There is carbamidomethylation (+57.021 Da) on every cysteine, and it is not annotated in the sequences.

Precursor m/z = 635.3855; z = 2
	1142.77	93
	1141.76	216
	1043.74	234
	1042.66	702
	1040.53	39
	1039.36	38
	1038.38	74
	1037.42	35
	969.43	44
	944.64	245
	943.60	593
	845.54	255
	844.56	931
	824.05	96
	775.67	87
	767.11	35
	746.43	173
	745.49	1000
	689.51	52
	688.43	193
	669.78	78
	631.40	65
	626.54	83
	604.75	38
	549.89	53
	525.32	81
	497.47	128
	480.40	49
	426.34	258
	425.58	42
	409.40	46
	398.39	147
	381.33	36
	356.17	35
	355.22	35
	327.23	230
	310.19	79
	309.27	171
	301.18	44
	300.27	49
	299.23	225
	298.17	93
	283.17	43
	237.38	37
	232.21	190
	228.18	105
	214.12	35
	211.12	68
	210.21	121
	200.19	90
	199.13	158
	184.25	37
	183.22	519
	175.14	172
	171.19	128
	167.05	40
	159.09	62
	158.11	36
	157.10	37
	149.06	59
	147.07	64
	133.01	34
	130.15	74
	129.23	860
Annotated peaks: 175.14 -> y1, 631.40 -> y6, 688.43 -> y7, 745.49 -> y8, 844.56 -> y9, 943.60 -> y10, 1042.66 -> y11, 1141.76 -> y12, 228.18 -> b2, 327.23 -> b3, 426.34 -> b4, 525.32 -> b5, 157.10 -> y1-H2O, 210.21 -> b2-H2O, 309.27 -> b3-H2O, 409.40 -> b4-NH3, 299.23 -> a3, 398.39 -> a4, 497.47 -> a5, 626.54 -> p-H2O++, 689.51 -> y7 isotope, 746.43 -> y8 isotope, 845.54 -> y9 isotope, 944.64 -> y10 isotope, 1043.74 -> y11 isotope, 1142.77 -> y12 isotope
First choice: KVVVVGGGTVAQR 99%
Modifications: none
Molecular formula: C55H100N18O16
Backbone bonds with an ion: 8 of 12
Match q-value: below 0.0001
Protein: Multifunctional enzyme siroheme synthase Cysg (cysG, I7G8X9)
Protein positions: 16-28
Neutral mass: 1268.756 Da
Residues whose order the peaks leave open: G8-Q12

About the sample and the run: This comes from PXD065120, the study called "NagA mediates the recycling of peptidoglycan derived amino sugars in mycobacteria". Source organism: Mycolicibacterium smegmatis. The sample: material: whole cells; medium: Middlebrook 7H9; time: mid-exponential phase (OD600 0.8); genotype: wild type. The sample was digested using trypsin. The measurements were made on Orbitrap Fusion. The fragment scans are low resolution (about ±0.5 m/z).